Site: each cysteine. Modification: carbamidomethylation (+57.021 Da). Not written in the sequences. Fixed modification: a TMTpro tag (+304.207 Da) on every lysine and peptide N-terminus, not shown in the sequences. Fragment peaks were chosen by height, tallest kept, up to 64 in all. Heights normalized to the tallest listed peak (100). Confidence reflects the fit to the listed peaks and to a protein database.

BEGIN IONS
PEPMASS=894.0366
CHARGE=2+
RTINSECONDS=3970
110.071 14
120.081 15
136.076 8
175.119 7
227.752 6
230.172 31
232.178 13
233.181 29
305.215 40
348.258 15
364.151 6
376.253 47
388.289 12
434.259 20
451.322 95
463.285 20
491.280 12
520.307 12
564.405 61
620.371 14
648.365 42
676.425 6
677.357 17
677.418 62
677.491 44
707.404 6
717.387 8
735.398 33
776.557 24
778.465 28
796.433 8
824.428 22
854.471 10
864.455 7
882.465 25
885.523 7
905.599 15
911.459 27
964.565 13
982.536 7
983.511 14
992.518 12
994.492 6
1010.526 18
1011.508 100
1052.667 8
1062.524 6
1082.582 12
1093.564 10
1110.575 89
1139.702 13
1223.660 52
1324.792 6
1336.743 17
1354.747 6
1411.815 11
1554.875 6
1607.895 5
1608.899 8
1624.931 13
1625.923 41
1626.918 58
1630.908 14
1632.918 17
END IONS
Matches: {"ASGQSFEVILK": "99%"}
Chemical formula: C69[13C]14H137N15[15N]4O23 | Calculated monoisotopic mass: 1786.0486 Da | Precursor mass error: +5.6 ppm | Bond coverage: 10 of 10 | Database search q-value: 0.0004 | Protein match: Stathmin-3 (STMN3, Q9NZ72) | Residues: 49-59 | Measured neutral mass: 1786.059 Da
Ion assignments: {"immonium F": 120.081, "intact tag": 305.215, "a1": 348.258, "internal-SFE": 364.151, "b1": 376.253, "y1": 451.322, "b2": 463.285, "b3": 520.307, "y2": 564.405, "a4": 620.371, "b4": 648.365, "y3": 677.491, "a5": 707.404, "b5-H2O": 717.387, "b5": 735.398, "y4": 776.557, "a6": 854.471, "b6-H2O": 864.455, "b6": 882.465, "precursor-NH3 2+": 885.523, "y5": 905.599, "a7": 983.511, "b7-NH3": 994.492, "b7": 1011.508, "y6": 1052.667, "a8": 1082.582, "b8": 1110.575, "y7": 1139.702, "b9": 1223.660, "y9": 1324.792, "b10": 1336.743, "y10": 1411.815}

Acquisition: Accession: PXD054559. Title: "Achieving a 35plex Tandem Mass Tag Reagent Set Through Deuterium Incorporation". Species: Homo sapiens. Recorded for this sample: material: cells. The digestion used trypsin. The fragmentation method was HCD.